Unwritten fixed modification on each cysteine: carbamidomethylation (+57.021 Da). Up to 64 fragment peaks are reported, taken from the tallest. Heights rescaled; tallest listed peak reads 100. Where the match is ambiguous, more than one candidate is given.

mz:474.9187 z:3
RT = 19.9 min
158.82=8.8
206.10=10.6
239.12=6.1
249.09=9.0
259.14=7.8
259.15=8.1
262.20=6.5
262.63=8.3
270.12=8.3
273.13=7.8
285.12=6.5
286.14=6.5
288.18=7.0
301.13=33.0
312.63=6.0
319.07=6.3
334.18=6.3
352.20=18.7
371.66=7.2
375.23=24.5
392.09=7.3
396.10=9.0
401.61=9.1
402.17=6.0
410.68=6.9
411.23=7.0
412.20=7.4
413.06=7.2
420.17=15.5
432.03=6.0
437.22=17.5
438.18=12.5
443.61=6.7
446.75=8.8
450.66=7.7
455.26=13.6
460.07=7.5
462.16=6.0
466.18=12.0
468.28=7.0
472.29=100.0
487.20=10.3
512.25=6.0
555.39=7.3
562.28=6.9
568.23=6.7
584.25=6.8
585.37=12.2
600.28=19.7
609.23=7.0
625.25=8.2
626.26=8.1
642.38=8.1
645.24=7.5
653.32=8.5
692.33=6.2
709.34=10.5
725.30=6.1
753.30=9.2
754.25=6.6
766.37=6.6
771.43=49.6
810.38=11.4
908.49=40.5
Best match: LTHYHEGLPVTR, probability 99%
Modifications: none
Elemental formula: C64H99N19O18
Calculated mass: 1421.7415 Da
Precursor mass error: -5.1 ppm
Backbone bonds with an ion: 7 of 11
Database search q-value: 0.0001
Precursor neutral mass: 1421.734 Da
Order not shown by the fragments: L1-H3, V10-R12
Peak annotations:
158.82=8.8 <none>
206.10=10.6 <none>
239.12=6.1 <none>
249.09=9.0 <none>
259.14=7.8 <y2-NH3>
259.15=8.1 <none>
262.20=6.5 <none>
262.63=8.3 <none>
270.12=8.3 <none>
273.13=7.8 <none>
285.12=6.5 <none>
286.14=6.5 <none>
288.18=7.0 <none>
301.13=33.0 <none>
312.63=6.0 <none>
319.07=6.3 <none>
334.18=6.3 <b3-H2O>
352.20=18.7 <b3>
371.66=7.2 <none>
375.23=24.5 <y3>
392.09=7.3 <none>
396.10=9.0 <none>
401.61=9.1 <none>
402.17=6.0 <int. THY>
410.68=6.9 <b7-H2O^2+>
411.23=7.0 <none>
412.20=7.4 <none>
413.06=7.2 <none>
420.17=15.5 <none>
432.03=6.0 <none>
437.22=17.5 <none>
438.18=12.5 <none>
443.61=6.7 <none>
446.75=8.8 <none>
450.66=7.7 <none>
455.26=13.6 <y4-NH3>
460.07=7.5 <none>
462.16=6.0 <none>
466.18=12.0 <none>
468.28=7.0 <none>
472.29=100.0 <y4>
487.20=10.3 <none>
512.25=6.0 <none>
555.39=7.3 <none>
562.28=6.9 <none>
568.23=6.7 <none>
584.25=6.8 <none>
585.37=12.2 <y5>
600.28=19.7 <none>
609.23=7.0 <none>
625.25=8.2 <none>
626.26=8.1 <none>
642.38=8.1 <y6>
645.24=7.5 <none>
653.32=8.5 <none>
692.33=6.2 <none>
709.34=10.5 <none>
725.30=6.1 <none>
753.30=9.2 <none>
754.25=6.6 <none>
766.37=6.6 <none>
771.43=49.6 <y7>
810.38=11.4 <none>
908.49=40.5 <y8>

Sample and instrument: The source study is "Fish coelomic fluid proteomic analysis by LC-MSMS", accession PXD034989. Proteins were proteolysed with trypsin. MS instrument: timsTOF Pro.